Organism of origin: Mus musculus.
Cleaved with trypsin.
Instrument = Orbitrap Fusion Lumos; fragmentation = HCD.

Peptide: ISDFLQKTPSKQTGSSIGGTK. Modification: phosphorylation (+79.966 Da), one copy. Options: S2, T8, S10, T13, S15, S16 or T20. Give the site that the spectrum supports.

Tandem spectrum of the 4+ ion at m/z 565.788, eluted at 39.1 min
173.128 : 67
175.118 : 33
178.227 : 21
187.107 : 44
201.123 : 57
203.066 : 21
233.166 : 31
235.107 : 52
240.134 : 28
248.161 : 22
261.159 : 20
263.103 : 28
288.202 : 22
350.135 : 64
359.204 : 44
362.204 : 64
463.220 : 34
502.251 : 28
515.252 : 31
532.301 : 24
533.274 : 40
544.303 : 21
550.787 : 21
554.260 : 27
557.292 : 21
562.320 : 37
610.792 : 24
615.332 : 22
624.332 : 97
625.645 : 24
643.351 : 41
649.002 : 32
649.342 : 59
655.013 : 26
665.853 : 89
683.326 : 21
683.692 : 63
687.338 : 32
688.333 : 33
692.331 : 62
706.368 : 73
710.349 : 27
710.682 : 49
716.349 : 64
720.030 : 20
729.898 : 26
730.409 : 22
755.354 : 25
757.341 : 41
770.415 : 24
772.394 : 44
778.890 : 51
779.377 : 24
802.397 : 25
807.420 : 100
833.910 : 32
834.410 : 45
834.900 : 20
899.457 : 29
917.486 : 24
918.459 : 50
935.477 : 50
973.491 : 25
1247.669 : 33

Assigned site T8: ISDFLQKT[Phospho]PSKQTGSSIGGTK. T8 fits y13++ at 624.332 and y13+ at 1247.669; the alternative, S10, fails to. The observation of y13++ at 624.332, y9+ at 807.420 and y10+ at 935.477 is consistent with T8 and inconsistent with T13. Compatible with b2+ at 201.123, b4+ at 463.220 and y15++ at 778.890: T8. Not compatible: S2.

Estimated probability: 0.95
Fragment ions: a2+ 173.128, b2+ 201.123, internal SD 203.066, internal FL-CO 233.166, internal DF-CO 235.107, y2+ 248.161, internal FL 261.159, internal DF 263.103, internal SDF 350.135, y4+ 362.204, b4+ 463.220, y6-H2O+ 544.303, y6+ 562.320, y13-H2O++ 615.332, y13++ 624.332, y18+++ 649.002, y7+ 649.342, y14-H3PO4++ 665.853, y19+++ 687.338, y8+ 706.368, y20+++ 716.349, y15-H3PO4++ 729.898, y15++ 778.890, y9+ 807.420, y16-H2O++ 833.910, y16-NH3++ 834.410, y17++ 899.457, y10-NH3+ 918.459, y10+ 935.477, y13+ 1247.669